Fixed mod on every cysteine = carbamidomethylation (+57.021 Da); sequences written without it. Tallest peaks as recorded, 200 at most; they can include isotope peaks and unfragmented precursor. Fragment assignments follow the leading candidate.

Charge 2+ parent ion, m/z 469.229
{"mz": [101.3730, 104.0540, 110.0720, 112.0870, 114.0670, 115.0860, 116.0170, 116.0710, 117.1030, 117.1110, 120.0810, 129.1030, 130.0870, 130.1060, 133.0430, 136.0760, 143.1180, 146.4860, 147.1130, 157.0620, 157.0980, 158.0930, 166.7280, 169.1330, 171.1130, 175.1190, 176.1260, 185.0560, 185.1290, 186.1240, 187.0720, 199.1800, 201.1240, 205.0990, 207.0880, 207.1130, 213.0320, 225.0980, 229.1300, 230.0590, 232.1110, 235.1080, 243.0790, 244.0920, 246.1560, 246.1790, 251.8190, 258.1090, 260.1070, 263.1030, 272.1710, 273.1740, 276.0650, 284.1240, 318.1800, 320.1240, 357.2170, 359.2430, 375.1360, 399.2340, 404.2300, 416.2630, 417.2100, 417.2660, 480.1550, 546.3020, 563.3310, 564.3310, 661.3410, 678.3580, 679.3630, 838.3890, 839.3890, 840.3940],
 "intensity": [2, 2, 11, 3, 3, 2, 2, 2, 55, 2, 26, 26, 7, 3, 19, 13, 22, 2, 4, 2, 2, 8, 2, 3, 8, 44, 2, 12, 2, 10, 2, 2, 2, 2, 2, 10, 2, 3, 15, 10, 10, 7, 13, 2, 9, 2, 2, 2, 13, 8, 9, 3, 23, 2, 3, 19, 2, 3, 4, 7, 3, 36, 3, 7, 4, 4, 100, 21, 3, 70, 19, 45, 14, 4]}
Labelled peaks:
y1	175.12
y2	246.16
y3	359.24
y4	416.26
y5	563.33
y6	678.36
y7	838.39
b2	260.11
b3	375.14
y1-NH3	158.09
y2-NH3	229.13
y4-NH3	399.23
y5-NH3	546.30
a2	232.11
int(GL-CO)	143.12
int(GL)	171.11
int(LA)	185.13
int(FG)	205.10
int(DF-CO)	235.11
int(DF)	263.10
int(CD)	276.07
int(FGL)	318.18
int(DFG)	320.12
int(CDFG)	480.16
immonium R-NH3	112.09
immonium F	120.08
immonium C(cam)	133.04
y4 M+1	417.27
y5 M+1	564.33
y6 M+1	679.36
y7 M+1	839.39
y7 M+2	840.39
Candidate peptides: {"VCDFGLAR": "very strong, 99%"}
Mods: only the fixed ones
Formula: C40H64N12O12S
Calculated monoisotopic mass: 936.4487 Da
Matched intensity: 70%
Protein: Mitogen-activated protein kinase (mak-2, V5IKE7)
Observed mass: 936.443 Da
Residues whose order the peaks leave open: none

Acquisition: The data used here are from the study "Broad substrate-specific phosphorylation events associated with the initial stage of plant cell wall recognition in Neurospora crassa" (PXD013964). The sample was obtained from Neurospora crassa. Recorded for this sample: strain: FGSC 2489; genotype: wild type; medium: Vogel's salts, pre-grown on 2% sucrose; treatment: D-galacturonic acid + L-rhamnose; dose: 1 mM each; time: 2 minute. The peptides come from proteins digested with trypsin. Spectra were acquired on Q Exactive.